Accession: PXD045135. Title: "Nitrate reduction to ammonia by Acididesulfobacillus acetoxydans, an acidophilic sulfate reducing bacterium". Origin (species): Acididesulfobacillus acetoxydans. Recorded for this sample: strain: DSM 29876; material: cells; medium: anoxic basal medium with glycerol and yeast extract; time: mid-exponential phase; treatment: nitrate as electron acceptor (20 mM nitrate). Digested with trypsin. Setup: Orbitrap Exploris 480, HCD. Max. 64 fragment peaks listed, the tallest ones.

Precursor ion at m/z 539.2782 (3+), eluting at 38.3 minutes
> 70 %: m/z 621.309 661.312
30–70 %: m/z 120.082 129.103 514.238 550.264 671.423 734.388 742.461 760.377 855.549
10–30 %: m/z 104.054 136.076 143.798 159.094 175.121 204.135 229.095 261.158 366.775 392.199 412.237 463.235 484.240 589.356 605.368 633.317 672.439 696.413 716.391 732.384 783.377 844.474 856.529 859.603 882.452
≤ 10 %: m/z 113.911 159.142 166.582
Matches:
1) GGNPSALDAVIASAMGGK 99%
Formula: C67H114N20O24S | Theoretical neutral mass: 1614.8036 Da | Mass error: +5.7 ppm | Cleavages seen: 9 of 17 | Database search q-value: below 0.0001 | Source protein: ATP-dependent 6-phosphofructokinase (pfkA, A0A8S0Y2V6) | Position in protein: 257-274 | Taxon: Acididesulfobacillus acetoxydans | Precursor neutral mass: 1614.813 Da
Interpreted peaks: 621.309 is y7+ | 734.388 is y8+ | 550.264 is y6+ | 129.103 is y1-H2O+ | 392.199 is y4+ | 261.158 is y3+ | 783.377 is b9+ | 104.054 is imm. M | 204.135 is y2+ | 463.235 is y5+ | 716.391 is y8-H2O+ | 229.095 is b3+ | 882.452 is b10+
Likely co-fragmented peptide: RGDGQFVLAGNIIVR (3+, m/z 538.98): 175.121 is y1+ | 514.238 is b5+ | 661.312 is b6+ | 671.423 is y6+ | 742.461 is y7+ | 760.377 is b7+ | 855.549 is y8+